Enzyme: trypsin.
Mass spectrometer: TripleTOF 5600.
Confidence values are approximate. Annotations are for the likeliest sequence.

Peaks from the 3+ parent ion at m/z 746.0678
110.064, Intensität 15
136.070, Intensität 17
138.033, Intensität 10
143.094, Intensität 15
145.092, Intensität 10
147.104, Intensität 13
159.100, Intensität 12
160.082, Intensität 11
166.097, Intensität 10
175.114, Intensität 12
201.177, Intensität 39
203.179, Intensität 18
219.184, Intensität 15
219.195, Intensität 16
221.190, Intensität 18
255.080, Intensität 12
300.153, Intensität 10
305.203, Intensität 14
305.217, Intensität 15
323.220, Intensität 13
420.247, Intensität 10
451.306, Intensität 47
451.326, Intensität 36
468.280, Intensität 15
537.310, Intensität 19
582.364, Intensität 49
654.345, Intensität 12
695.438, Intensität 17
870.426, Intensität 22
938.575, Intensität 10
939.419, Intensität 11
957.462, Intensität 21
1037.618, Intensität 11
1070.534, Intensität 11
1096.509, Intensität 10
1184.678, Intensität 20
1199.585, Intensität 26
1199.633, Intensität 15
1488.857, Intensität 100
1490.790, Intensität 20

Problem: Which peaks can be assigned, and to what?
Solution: tag ion 305.217, y1 451.326, b1 468.280, y2 582.364, b3 654.345, y3 695.438, b5 870.426, b6 957.462, y6 1037.618, b7 1070.534, b8 1199.585

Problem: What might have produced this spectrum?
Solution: {"[iTRAQ8plex]-YADSESLEVNEIMK[iTRAQ8plex]": 0.99}